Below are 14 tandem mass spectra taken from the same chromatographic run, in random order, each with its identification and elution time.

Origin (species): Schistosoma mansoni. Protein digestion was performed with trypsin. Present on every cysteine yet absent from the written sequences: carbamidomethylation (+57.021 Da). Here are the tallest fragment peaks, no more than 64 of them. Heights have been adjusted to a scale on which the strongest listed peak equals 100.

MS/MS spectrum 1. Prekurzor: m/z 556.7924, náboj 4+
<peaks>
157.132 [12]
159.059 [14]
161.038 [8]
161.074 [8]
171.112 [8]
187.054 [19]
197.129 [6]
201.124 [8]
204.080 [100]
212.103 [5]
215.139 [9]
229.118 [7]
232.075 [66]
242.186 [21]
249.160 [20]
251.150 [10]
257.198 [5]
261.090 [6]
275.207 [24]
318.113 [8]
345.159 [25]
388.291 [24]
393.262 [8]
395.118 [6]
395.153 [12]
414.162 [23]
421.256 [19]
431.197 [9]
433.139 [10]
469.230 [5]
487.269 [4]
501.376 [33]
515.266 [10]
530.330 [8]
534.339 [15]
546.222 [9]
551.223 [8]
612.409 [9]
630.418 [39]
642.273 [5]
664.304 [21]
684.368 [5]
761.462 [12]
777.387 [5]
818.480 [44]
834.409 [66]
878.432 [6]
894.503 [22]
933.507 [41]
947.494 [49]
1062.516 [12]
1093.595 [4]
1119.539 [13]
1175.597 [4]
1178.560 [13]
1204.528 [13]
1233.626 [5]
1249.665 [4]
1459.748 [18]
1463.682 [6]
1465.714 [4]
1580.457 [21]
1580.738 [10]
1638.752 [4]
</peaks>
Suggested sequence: CALGIIHPNSDIDGMEILKK - 99%
Peak identities: 275.207 [y2] | 388.291 [y3] | 501.376 [y4] | 630.418 [y5] | 761.462 [y6] | 818.480 [y7] | 933.507 [y8] | 1459.748 [y13] | 232.075 [b2] | 345.159 [b3] | 515.266 [b5] | 1178.560 [b11] | 1463.682 [b14] | 257.198 [y2-H2O] | 612.409 [y5-H2O] | 204.080 [a2] | 487.269 [a5] | 171.112 [int. LG] | 201.124 [int. DI-CO] | 212.103 [int. PN] | 229.118 [int. DI] | 242.186 [int. LK] | 251.150 [int. IH] | 261.090 [int. ME] | 318.113 [int. GME] | 414.162 [int. PNSD] | 421.256 [int. GIIH] | 431.197 [int. GMEI] | 433.139 [int. DGME] | 642.273 [int. PNSDID]
Eluted at 54.7 min

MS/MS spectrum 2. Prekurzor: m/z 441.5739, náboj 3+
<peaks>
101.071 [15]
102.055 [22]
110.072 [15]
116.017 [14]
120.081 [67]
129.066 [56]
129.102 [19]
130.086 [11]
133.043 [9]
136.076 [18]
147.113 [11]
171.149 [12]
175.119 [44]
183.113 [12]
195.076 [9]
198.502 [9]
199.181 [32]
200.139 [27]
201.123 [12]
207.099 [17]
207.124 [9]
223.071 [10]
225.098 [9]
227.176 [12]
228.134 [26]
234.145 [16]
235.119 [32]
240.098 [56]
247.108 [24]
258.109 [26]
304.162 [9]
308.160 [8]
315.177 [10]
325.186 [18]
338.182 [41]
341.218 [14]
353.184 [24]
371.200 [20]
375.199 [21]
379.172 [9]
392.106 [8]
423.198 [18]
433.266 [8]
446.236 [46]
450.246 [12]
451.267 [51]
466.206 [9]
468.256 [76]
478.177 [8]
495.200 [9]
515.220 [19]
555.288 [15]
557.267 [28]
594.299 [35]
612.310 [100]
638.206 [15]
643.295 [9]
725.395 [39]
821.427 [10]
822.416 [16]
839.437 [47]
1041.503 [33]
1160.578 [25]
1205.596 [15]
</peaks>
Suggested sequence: EQIINLGSPHSK - 99%
Peak identities: 147.113 [y1] | 234.145 [y2] | 371.200 [y3] | 468.256 [y4] | 555.288 [y5] | 612.310 [y6] | 725.395 [y7] | 839.437 [y8] | 258.109 [b2] | 129.102 [y1-H2O] | 130.086 [y1-NH3] | 450.246 [y4-H2O] | 594.299 [y6-H2O] | 821.427 [y8-H2O] | 822.416 [y8-NH3] | 240.098 [b2-H2O] | 353.184 [b3-H2O] | 102.055 [a1] | 341.218 [int. IIN] | 379.172 [int. GSPH] | 101.071 [imm(Q)] | 110.072 [imm(H)]
Eluted at 33.0 min

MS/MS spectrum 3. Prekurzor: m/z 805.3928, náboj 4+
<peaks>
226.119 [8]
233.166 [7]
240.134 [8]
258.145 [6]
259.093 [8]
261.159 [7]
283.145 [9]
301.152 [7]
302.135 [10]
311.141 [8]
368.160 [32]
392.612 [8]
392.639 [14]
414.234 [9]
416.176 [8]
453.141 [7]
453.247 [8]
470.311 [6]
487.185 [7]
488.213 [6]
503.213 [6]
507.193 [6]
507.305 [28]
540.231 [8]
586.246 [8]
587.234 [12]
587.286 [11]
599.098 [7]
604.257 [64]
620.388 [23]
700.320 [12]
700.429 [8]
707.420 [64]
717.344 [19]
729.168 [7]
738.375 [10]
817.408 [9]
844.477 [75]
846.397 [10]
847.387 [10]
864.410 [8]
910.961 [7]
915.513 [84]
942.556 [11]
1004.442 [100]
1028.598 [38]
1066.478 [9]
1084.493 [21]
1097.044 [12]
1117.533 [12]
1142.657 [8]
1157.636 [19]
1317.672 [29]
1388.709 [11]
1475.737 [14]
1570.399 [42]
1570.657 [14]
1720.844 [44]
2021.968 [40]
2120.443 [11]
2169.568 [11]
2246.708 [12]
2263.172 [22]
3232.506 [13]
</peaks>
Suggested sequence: TSDSNVIFYGLSDVSSASACEIAHSLGFKR - 99%
Peak identities: 507.305 [y4] | 620.388 [y5] | 707.420 [y6] | 844.477 [y7] | 915.513 [y8] | 1028.598 [y9] | 1157.636 [y10] | 1317.672 [y11] | 1388.709 [y12] | 1475.737 [y13] | 738.375 [y13^2+] | 817.408 [y15^2+] | 1720.844 [y16] | 2021.968 [y19] | 604.257 [b6] | 717.344 [b7] | 864.410 [b8] | 1084.493 [b10] | 414.234 [y7-NH3^2+] | 586.246 [b6-H2O] | 587.234 [b6-NH3] | 700.320 [b7-NH3] | 846.397 [b8-H2O] | 847.387 [b8-NH3] | 1066.478 [b10-H2O] | 233.166 [int. IF-CO] | 240.134 [int. GLS-H2O] | 258.145 [int. GLS] | 261.159 [int. IF] | 283.145 [int. FY-CO] | 301.152 [int. SNV] | 302.135 [int. SDV] | 311.141 [int. FY] | 368.160 [int. FYG] | 416.176 [int. DSNV]
Eluted at 74.9 min

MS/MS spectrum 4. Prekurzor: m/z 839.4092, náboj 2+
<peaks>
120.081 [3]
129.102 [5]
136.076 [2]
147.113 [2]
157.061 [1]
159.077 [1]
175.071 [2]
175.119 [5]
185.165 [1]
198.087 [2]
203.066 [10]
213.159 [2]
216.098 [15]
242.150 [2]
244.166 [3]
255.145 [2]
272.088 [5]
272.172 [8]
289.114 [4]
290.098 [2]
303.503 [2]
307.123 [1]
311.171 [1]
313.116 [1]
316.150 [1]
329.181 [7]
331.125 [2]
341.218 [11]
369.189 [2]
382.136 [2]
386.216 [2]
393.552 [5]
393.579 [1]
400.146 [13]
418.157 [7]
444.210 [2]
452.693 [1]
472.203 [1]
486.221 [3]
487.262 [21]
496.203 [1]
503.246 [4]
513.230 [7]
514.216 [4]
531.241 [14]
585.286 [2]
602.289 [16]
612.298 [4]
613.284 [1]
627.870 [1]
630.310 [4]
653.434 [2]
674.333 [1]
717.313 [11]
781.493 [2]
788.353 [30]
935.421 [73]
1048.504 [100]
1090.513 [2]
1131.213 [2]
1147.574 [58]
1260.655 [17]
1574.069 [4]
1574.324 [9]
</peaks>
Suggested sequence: SDSQLVIFADDTNPR - 99%
Peak identities: 175.119 [y1] | 272.172 [y2] | 386.216 [y3] | 487.262 [y4] | 602.289 [y5] | 717.313 [y6] | 788.353 [y7] | 935.421 [y8] | 1048.504 [y9] | 1147.574 [y10] | 1260.655 [y11] | 203.066 [b2] | 290.098 [b3] | 418.157 [b4] | 531.241 [b5] | 630.310 [b6] | 255.145 [y2-NH3] | 369.189 [y3-NH3] | 272.088 [b3-H2O] | 400.146 [b4-H2O] | 513.230 [b5-H2O] | 514.216 [b5-NH3] | 612.298 [b6-H2O] | 613.284 [b6-NH3] | 175.071 [a2] | 503.246 [a5] | 185.165 [int. LV-CO] | 198.087 [int. SQ-H2O] | 213.159 [int. LV] | 216.098 [int. SQ] | 242.150 [int. QL] | 311.171 [int. SQL-H2O] | 313.116 [int. DSQ-H2O] | 329.181 [int. SQL] | 331.125 [int. DSQ] | 341.218 [int. QLV] | 444.210 [int. DSQL] | 120.081 [imm(F)]
Eluted at 54.4 min

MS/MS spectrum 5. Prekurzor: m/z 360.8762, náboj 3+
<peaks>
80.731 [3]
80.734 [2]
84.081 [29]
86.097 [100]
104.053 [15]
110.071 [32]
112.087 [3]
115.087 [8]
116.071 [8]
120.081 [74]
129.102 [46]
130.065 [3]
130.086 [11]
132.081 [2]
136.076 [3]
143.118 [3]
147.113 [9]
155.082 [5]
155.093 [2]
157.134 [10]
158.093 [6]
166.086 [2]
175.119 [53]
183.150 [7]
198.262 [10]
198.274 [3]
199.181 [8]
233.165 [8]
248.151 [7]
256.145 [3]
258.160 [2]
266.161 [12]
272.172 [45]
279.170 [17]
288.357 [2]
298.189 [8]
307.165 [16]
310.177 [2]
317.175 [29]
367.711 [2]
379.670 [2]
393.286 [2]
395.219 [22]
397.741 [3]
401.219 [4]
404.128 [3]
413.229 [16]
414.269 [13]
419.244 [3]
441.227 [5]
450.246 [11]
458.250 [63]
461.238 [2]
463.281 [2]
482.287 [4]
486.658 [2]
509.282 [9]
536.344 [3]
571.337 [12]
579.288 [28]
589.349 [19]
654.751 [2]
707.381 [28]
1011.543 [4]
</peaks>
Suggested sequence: HKFPIWPR - 99%
Peak identities: 175.119 [y1] | 272.172 [y2] | 458.250 [y3] | 571.337 [y4] | 266.161 [b2] | 413.229 [b3] | 158.093 [y1-NH3] | 441.227 [y3-NH3] | 248.151 [b2-H2O] | 395.219 [b3-H2O] | 84.081 [imm(K-NH3)] | 86.097 [imm(L/I)] | 110.071 [imm(H)] | 112.087 [imm(R-NH3)] | 120.081 [imm(F)]
Eluted at 42.1 min

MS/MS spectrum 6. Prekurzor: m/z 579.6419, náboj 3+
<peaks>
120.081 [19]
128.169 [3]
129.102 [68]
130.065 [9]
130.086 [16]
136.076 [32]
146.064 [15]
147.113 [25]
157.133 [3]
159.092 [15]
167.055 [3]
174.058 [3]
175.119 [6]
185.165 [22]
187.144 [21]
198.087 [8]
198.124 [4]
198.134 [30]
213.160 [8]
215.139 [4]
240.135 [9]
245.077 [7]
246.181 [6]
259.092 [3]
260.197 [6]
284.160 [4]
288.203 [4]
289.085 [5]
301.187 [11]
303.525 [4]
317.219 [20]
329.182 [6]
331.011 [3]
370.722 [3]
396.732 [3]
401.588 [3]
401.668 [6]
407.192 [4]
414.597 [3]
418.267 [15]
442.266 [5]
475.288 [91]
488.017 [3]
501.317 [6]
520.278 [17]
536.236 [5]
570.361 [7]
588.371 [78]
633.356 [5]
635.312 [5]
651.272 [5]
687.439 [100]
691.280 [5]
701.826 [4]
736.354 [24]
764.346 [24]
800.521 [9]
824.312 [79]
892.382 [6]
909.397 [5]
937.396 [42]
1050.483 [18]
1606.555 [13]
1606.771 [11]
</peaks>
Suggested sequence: (ac)-MDEKYDIIVLGTGLK - 99%
Peak identities: 147.113 [y1] | 260.197 [y2] | 317.219 [y3] | 418.267 [y4] | 475.288 [y5] | 588.371 [y6] | 687.439 [y7] | 800.521 [y8] | 174.058 [b1] | 289.085 [b2] | 824.312 [b6] | 937.396 [b7] | 1050.483 [b8] | 129.102 [y1-H2O] | 130.086 [y1-NH3] | 570.361 [y6-H2O] | 691.280 [b5-H2O] | 146.064 [a1] | 909.397 [a7] | 185.165 [int. IV-CO] | 213.160 [int. IV] | 245.077 [int. DE] | 329.182 [int. LGTG] | 407.192 [int. KYD] | 520.278 [int. KYDI] | 536.236 [int. DEKY] | 136.076 [imm(Y)]
Eluted at 70.0 min

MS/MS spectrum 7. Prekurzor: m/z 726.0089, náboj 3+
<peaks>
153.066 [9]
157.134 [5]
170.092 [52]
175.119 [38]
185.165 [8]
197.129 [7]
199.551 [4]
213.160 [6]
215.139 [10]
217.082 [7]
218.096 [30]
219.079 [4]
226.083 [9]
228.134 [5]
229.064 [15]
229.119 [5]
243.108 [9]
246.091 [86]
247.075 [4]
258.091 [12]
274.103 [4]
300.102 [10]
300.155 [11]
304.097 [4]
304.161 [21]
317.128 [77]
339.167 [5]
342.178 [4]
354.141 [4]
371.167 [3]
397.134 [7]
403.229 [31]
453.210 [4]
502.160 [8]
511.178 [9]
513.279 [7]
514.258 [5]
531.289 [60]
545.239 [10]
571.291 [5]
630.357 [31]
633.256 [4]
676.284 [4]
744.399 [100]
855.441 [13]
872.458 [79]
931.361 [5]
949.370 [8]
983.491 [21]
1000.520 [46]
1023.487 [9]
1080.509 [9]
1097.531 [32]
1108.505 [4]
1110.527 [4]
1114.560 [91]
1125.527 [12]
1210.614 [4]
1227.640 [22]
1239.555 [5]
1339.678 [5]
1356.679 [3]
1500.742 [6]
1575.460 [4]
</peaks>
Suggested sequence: NMAIDMGSEINQQNVQVER - 99%
Peak identities: 175.119 [y1] | 304.161 [y2] | 403.229 [y3] | 531.289 [y4] | 630.357 [y5] | 744.399 [y6] | 872.458 [y7] | 1000.520 [y8] | 1114.560 [y9] | 1227.640 [y10] | 1356.679 [y11] | 1500.742 [y13] | 246.091 [b2] | 317.128 [b3] | 545.239 [b5] | 676.284 [b6] | 949.370 [b9] | 513.279 [y4-H2O] | 514.258 [y4-NH3] | 983.491 [y8-NH3] | 1097.531 [y9-NH3] | 1210.614 [y10-NH3] | 229.064 [b2-NH3] | 300.102 [b3-NH3] | 931.361 [b9-H2O] | 218.096 [a2] | 217.082 [int. SE] | 219.079 [int. DM-CO] | 228.134 [int. IN] | 229.119 [int. ID] | 243.108 [int. NQ] | 247.075 [int. DM] | 274.103 [int. GSE] | 300.155 [int. AID] | 304.097 [int. DMG] | 342.178 [int. QNV] | 371.167 [int. NQQ]
Eluted at 50.8 min

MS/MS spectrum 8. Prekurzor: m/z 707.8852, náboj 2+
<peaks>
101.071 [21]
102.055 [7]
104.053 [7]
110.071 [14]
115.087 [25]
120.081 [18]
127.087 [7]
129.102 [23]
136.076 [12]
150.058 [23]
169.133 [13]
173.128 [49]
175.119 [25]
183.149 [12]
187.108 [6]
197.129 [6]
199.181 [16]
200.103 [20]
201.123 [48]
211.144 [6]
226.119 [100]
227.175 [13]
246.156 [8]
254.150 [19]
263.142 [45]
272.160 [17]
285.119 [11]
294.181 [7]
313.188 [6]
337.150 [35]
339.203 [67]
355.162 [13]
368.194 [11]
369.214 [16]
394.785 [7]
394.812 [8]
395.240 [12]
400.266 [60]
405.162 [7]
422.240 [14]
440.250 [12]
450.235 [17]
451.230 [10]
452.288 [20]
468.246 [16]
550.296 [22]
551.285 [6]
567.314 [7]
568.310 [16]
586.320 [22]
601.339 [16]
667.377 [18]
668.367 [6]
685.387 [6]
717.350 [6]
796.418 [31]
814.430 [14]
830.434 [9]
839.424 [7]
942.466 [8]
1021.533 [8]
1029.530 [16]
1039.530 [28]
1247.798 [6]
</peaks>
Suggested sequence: SIAQSVVEPQIIM - 99%
Peak identities: 150.058 [y1] | 263.142 [y2] | 601.339 [y5] | 201.123 [b2] | 272.160 [b3] | 586.320 [b6] | 685.387 [b7] | 814.430 [b8] | 254.150 [b3-H2O] | 568.310 [b6-H2O] | 667.377 [b7-H2O] | 668.367 [b7-NH3] | 796.418 [b8-H2O] | 1021.533 [b10-H2O] | 173.128 [a2] | 313.188 [int. IAQ] | 337.150 [int. EPQ-H2O] | 339.203 [int. PQI] | 355.162 [int. EPQ] | 452.288 [int. PQII] | 468.246 [int. EPQI] | 101.071 [imm(Q)] | 102.055 [imm(E)] | 104.053 [imm(M)]
Eluted at 68.8 min

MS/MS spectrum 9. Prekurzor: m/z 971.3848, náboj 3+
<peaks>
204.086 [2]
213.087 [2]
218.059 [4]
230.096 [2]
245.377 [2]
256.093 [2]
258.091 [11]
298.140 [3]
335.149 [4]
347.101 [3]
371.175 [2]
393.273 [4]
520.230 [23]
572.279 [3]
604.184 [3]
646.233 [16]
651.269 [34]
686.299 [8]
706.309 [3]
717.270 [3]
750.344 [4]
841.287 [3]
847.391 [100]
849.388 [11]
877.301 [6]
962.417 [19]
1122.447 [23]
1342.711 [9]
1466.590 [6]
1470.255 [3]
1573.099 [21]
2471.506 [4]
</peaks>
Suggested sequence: GCEPCLCDPTGSIDDLCDPVMGQCR - 99%
Peak identities: 335.149 [y2] | 520.230 [y4] | 651.269 [y5] | 750.344 [y6] | 847.391 [y7] | 962.417 [y8] | 1122.447 [y9] | 218.059 [b2] | 347.101 [b3] | 604.184 [b5] | 717.270 [b6] | 877.301 [b7] | 213.087 [int. DP] | 230.096 [int. PC-CO] | 258.091 [int. PC] | 371.175 [int. PCL] | 646.233 [int. PCLCD]
Eluted at 61.9 min

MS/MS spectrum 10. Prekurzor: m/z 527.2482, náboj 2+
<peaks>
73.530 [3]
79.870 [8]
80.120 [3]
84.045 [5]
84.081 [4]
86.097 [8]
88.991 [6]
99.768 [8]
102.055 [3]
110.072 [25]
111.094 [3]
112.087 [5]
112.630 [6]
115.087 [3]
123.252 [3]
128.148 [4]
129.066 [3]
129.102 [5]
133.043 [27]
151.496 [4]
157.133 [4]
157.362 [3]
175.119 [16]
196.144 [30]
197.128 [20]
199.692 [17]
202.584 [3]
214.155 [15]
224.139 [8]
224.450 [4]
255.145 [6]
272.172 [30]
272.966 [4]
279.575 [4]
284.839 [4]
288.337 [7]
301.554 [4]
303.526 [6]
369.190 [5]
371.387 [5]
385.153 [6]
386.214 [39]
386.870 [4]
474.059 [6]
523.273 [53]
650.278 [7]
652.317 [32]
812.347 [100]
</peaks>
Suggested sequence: QLCEHNPR - 99%
Peak identities: 175.119 [y1] | 272.172 [y2] | 386.214 [y3] | 523.273 [y4] | 652.317 [y5] | 812.347 [y6] | 255.145 [y2-NH3] | 369.190 [y3-NH3] | 224.139 [b2-H2O] | 385.153 [b3-NH3] | 650.278 [b5-H2O] | 214.155 [a2] | 84.045 [imm(E-H2O)] | 86.097 [imm(L/I)] | 102.055 [imm(E)] | 110.072 [imm(H)] | 112.087 [imm(R-NH3)] | 133.043 [imm(C(cam))]
Eluted at 15.2 min

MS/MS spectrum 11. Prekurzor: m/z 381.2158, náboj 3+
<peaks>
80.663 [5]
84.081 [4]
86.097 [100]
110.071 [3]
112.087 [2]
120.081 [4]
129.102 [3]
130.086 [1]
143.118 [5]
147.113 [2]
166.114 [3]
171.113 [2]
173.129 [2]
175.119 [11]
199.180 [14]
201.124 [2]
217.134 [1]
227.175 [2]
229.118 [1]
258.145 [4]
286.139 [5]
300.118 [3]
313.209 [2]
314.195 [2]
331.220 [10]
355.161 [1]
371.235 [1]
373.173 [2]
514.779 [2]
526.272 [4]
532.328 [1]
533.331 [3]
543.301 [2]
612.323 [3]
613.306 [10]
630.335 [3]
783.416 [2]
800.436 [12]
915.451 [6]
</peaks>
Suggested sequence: ILDGISPDRR - 99%
Peak identities: 175.119 [y1] | 331.220 [y2] | 166.114 [y2^2+] | 543.301 [y4] | 630.335 [y5] | 800.436 [y7] | 514.779 [y9^2+] | 227.175 [b2] | 313.209 [y2-H2O] | 314.195 [y2-NH3] | 526.272 [y4-NH3] | 612.323 [y5-H2O] | 613.306 [y5-NH3] | 783.416 [y7-NH3] | 199.180 [a2] | 143.118 [int. GI-CO] | 171.113 [int. GI] | 173.129 [int. IS-CO] | 201.124 [int. IS] | 229.118 [int. LD] | 258.145 [int. GIS] | 286.139 [int. LDG] | 300.118 [int. SPD] | 373.173 [int. DGIS] | 86.097 [imm(L/I)] | 112.087 [imm(R-NH3)]
Eluted at 32.9 min

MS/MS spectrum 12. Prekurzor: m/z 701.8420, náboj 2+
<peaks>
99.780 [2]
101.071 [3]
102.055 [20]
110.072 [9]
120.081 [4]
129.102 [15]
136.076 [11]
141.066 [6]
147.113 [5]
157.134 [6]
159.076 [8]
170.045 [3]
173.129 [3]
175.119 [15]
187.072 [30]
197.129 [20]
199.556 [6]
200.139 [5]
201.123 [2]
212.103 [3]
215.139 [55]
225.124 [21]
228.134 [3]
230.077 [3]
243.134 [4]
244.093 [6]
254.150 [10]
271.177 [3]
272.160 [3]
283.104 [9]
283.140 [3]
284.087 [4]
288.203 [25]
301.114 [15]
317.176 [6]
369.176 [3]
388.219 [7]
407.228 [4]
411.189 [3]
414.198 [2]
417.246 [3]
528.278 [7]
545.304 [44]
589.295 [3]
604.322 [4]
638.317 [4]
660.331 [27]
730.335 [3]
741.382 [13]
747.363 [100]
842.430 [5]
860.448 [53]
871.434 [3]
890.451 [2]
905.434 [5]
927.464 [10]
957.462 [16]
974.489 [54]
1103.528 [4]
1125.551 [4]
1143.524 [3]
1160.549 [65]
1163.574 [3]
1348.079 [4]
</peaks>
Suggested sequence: ELGENLSDQELR - 99%
Peak identities: 175.119 [y1] | 288.203 [y2] | 417.246 [y3] | 545.304 [y4] | 660.331 [y5] | 747.363 [y6] | 860.448 [y7] | 974.489 [y8] | 1103.528 [y9] | 1160.549 [y10] | 243.134 [b2] | 271.177 [y2-NH3] | 528.278 [y4-NH3] | 730.335 [y6-NH3] | 842.430 [y7-H2O] | 957.462 [y8-NH3] | 1143.524 [y10-NH3] | 225.124 [b2-H2O] | 411.189 [b4-H2O] | 638.317 [b6-H2O] | 102.055 [a1] | 215.139 [a2] | 272.160 [a3] | 159.076 [int. GE-CO] | 173.129 [int. LS-CO] | 187.072 [int. GE] | 200.139 [int. NL-CO] | 201.123 [int. LS] | 228.134 [int. NL] | 244.093 [int. EN] | 283.104 [int. GEN-H2O] | 301.114 [int. GEN] | 414.198 [int. LGEN] | 101.071 [imm(Q)]
Eluted at 41.5 min

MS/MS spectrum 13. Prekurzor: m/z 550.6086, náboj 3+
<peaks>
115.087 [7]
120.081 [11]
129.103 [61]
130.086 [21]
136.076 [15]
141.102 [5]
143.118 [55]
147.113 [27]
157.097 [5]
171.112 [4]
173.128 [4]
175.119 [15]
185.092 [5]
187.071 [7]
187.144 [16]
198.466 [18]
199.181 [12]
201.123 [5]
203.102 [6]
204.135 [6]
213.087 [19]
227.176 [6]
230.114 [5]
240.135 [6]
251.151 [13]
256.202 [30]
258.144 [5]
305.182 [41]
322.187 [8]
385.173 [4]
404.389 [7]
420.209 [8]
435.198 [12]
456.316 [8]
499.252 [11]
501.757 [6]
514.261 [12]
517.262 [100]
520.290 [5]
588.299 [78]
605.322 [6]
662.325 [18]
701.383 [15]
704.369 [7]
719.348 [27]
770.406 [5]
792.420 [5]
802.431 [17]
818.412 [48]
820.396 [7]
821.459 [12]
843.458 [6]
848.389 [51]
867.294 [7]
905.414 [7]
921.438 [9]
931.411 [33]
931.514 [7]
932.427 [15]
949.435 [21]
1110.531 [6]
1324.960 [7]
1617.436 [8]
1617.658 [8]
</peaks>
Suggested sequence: YRDINGETIAPDTGK - 99%
Peak identities: 147.113 [y1] | 204.135 [y2] | 305.182 [y3] | 420.209 [y4] | 517.262 [y5] | 588.299 [y6] | 701.383 [y7] | 802.431 [y8] | 435.198 [b3] | 662.325 [b5] | 719.348 [b6] | 848.389 [b7] | 949.435 [b8] | 129.103 [y1-H2O] | 130.086 [y1-NH3] | 499.252 [y5-H2O] | 820.396 [a7] | 921.438 [a8] | 185.092 [int. PD-CO] | 187.071 [int. GE] | 213.087 [int. PD] | 385.173 [int. APDT] | 136.076 [imm(Y)]
Eluted at 31.3 min

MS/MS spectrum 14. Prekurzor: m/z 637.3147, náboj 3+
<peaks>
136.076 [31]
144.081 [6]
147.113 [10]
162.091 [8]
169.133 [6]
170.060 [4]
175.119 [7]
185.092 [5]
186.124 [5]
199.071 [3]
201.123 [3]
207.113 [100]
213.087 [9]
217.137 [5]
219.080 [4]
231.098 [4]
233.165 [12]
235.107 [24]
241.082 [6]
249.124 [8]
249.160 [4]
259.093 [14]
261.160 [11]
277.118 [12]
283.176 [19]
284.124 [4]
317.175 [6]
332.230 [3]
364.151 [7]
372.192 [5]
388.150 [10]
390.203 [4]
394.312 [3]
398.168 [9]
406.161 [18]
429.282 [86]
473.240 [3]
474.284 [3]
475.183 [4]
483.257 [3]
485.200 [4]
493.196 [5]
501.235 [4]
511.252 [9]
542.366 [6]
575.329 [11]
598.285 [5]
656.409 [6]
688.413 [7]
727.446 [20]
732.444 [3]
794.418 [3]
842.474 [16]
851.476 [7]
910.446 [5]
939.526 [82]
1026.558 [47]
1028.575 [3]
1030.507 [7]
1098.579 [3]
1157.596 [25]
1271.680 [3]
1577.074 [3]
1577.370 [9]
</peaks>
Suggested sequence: SFEEFLMSPDANIPGKK - 99%
Peak identities: 147.113 [y1] | 332.230 [y3] | 429.282 [y4] | 542.366 [y5] | 656.409 [y6] | 727.446 [y7] | 842.474 [y8] | 939.526 [y9] | 1026.558 [y10] | 1157.596 [y11] | 235.107 [b2] | 364.151 [b3] | 493.196 [b4] | 475.183 [b4-H2O] | 207.113 [a2] | 185.092 [int. SP] | 186.124 [int. GK] | 213.087 [int. PD] | 219.080 [int. MS] | 231.098 [int. EE-CO] | 233.165 [int. FL-CO] | 241.082 [int. EE-H2O] | 249.124 [int. FE-CO] | 259.093 [int. EE] | 261.160 [int. FL] | 277.118 [int. FE] | 283.176 [int. PGK] | 284.124 [int. PDA] | 372.192 [int. EFL-H2O] | 388.150 [int. FEE-H2O] | 390.203 [int. EFL] | 398.168 [int. PDAN] | 406.161 [int. FEE] | 511.252 [int. PDANI]
Eluted at 57.4 min